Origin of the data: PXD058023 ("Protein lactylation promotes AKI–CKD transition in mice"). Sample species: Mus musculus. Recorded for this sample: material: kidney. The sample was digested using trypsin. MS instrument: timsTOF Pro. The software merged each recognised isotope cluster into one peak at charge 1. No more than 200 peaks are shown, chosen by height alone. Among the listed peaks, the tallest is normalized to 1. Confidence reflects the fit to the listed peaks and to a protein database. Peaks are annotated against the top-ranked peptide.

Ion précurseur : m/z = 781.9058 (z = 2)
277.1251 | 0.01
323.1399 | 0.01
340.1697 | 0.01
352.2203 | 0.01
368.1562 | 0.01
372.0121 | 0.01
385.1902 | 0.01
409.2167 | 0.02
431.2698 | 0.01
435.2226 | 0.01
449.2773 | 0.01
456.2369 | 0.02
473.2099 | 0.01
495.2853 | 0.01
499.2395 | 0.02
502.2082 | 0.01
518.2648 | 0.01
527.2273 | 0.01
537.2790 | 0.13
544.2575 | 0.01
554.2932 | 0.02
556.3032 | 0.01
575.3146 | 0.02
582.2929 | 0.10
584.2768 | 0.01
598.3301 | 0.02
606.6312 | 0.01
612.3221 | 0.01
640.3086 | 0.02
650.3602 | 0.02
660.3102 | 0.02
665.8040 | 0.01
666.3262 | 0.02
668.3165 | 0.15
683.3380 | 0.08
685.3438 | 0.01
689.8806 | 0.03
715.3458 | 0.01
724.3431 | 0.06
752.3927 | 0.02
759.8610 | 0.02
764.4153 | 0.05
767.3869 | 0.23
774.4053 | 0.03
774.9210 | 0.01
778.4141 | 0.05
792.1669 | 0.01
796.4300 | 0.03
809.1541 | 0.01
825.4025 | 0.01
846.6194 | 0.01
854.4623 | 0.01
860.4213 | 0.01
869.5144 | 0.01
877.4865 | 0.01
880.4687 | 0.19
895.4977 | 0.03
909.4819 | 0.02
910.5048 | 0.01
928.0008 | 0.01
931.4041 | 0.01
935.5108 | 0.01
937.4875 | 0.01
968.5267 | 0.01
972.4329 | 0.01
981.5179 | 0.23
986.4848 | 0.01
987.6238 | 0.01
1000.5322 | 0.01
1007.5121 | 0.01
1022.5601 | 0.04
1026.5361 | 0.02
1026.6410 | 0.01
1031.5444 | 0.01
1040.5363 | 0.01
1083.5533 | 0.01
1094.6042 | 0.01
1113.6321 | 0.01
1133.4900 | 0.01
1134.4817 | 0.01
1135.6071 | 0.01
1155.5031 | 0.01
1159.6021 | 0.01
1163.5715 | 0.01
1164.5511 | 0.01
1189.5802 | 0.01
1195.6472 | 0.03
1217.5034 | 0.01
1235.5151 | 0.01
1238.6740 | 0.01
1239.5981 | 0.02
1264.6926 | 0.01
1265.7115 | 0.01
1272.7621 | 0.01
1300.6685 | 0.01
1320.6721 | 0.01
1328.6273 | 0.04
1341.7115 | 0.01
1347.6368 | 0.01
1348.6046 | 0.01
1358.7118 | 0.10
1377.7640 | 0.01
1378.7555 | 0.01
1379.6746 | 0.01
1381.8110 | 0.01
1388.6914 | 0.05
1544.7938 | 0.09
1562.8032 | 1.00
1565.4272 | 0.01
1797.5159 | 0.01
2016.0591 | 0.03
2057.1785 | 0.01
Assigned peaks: 340.1697 a(3); 368.1562 b(3); 409.2167 y(3); 435.2226 internal GYK(+86.04); 537.2790 y(5); 554.2932 a(4); 582.2929 b(4); 598.3301 y(10)^2+; 668.3165 y(6); 683.3380 b(5); 767.3869 y(7); 778.4141 b(6)-H2O; 796.4300 b(6); 877.4865 b(7)-H2O; 880.4687 y(8); 895.4977 b(7); 981.5179 y(9); 1026.5361 b(8); 1083.5533 b(9); 1195.6472 y(10); 1358.7118 y(11); 1388.6914 b(12); 1562.8032 precursor
Top hit: FGYK(+86.04)TIVMGASFR (very likely)
Molecular formula: C73H111N17O19S | Calculated monoisotopic mass: 1561.7963 Da | Mass error: +0.5 ppm | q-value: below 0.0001 | Taxon: Mus musculus | Neutral mass: 1561.797 Da